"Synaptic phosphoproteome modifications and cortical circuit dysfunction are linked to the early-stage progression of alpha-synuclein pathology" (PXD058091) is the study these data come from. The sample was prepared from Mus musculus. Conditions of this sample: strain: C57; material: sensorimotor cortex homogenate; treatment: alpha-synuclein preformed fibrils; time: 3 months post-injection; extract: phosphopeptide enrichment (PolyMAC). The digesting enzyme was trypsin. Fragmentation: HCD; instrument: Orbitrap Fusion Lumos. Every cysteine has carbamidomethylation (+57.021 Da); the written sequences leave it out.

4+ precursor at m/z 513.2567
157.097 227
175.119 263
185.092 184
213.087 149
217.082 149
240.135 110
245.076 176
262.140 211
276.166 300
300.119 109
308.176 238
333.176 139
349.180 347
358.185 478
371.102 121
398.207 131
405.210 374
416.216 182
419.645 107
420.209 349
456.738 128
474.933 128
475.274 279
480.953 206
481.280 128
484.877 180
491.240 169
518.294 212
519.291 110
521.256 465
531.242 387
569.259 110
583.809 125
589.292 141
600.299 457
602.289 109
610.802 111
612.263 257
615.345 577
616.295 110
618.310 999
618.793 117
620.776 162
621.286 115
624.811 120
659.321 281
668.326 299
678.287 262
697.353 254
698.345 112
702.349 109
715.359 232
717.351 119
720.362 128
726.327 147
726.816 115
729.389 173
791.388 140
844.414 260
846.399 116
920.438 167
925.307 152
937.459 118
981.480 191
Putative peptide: VKDEFTAEKEASPPTSADK [0.99]
PTMs: none | Precursor error: +3.6 ppm | Explained intensity: 48% | Bonds covered: 11 of 18 | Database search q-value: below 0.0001 | Precursor neutral mass: 2048.998 Da | Residues whose order the peaks leave open: V1-T6, K9-E10, D18-K19
What each peak is:
157.097 227 internal SP-CO
175.119 263 unknown
185.092 184 internal SP
213.087 149 unknown
217.082 149 internal DE-CO
240.135 110 unknown
245.076 176 internal DE
262.140 211 y2
276.166 300 unknown
300.119 109 unknown
308.176 238 unknown
333.176 139 y3
349.180 347 y7-H2O++
358.185 478 y7++
371.102 121 unknown
398.207 131 unknown
405.210 374 unknown
416.216 182 internal KEAS
419.645 107 unknown
420.209 349 y4
456.738 128 unknown
474.933 128 unknown
475.274 279 unknown
480.953 206 unknown
481.280 128 unknown
484.877 180 unknown
491.240 169 unknown
518.294 212 unknown
519.291 110 unknown
521.256 465 y5
531.242 387 unknown
569.259 110 internal PPTSAD
583.809 125 unknown
589.292 141 b10++
600.299 457 y6-H2O
602.289 109 b5-NH3
610.802 111 unknown
612.263 257 unknown
615.345 577 unknown
616.295 110 b11-NH3++
618.310 999 y6
618.793 117 unknown
620.776 162 unknown
621.286 115 unknown
624.811 120 b11++
659.321 281 b12-H2O++
668.326 299 b12++
678.287 262 unknown
697.353 254 y7-H2O
698.345 112 unknown
702.349 109 b6-H2O
715.359 232 y7
717.351 119 unknown
720.362 128 b6
726.327 147 unknown
726.816 115 unknown
729.389 173 unknown
791.388 140 b7
844.414 260 unknown
846.399 116 unknown
920.438 167 b8
925.307 152 unknown
937.459 118 unknown
981.480 191 unknown